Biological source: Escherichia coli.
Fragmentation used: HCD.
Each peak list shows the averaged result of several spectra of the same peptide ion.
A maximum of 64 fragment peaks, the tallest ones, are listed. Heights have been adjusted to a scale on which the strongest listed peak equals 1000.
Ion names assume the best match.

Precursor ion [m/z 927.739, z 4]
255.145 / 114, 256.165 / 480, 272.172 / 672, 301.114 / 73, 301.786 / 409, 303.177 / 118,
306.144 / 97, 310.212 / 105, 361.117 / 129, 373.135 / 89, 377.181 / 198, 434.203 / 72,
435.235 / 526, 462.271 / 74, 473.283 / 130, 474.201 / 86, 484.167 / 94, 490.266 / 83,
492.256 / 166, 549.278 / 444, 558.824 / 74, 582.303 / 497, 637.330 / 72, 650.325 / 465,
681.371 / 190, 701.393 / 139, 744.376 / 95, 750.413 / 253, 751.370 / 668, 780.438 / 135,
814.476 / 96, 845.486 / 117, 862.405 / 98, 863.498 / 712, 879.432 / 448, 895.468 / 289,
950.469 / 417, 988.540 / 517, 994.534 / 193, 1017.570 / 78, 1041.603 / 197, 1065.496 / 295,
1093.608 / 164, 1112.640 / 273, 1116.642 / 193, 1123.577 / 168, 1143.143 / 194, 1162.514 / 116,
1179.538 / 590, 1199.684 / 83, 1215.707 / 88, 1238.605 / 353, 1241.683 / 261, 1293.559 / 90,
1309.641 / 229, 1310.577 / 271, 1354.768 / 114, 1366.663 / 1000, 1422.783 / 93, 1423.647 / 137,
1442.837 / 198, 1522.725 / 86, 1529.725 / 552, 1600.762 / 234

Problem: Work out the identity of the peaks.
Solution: 272.172 = y2 | 435.235 = y3 | 492.256 = y4 | 549.278 = y5 | 650.325 = y6 | 751.370 = y7 | 879.432 = y8 | 950.469 = y9 | 1065.496 = y10 | 1179.538 = y11 | 1310.577 = y12 | 1522.725 = y14 | 895.468 = y34^4 | 637.330 = b6 | 750.413 = b7 | 863.498 = b8 | 1017.570 = b10 | 1116.642 = b11 | 558.824 = b11^2 | 1215.707 = b12 | 1442.837 = b14 | 988.540 = b19^2 | 1093.608 = b21^2 | 1143.143 = b22^2 | 1199.684 = b23^2 | 255.145 = y2-NH3 | 862.405 = y8-NH3 | 1162.514 = y11-NH3 | 1293.559 = y12-NH3 | 1238.605 = y23-NH3^2 | 845.486 = b8-H2O | 256.165 = internal-GVV | 301.114 = internal-NDA | 310.212 = internal-PIV | 361.117 = internal-MND | 474.201 = internal-LMND

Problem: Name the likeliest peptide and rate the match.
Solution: ELLSHGLLPGVVQVPHNGQPIVLMNDAQTTGGYPR
Probability: 99%
Not ruled out: none in contention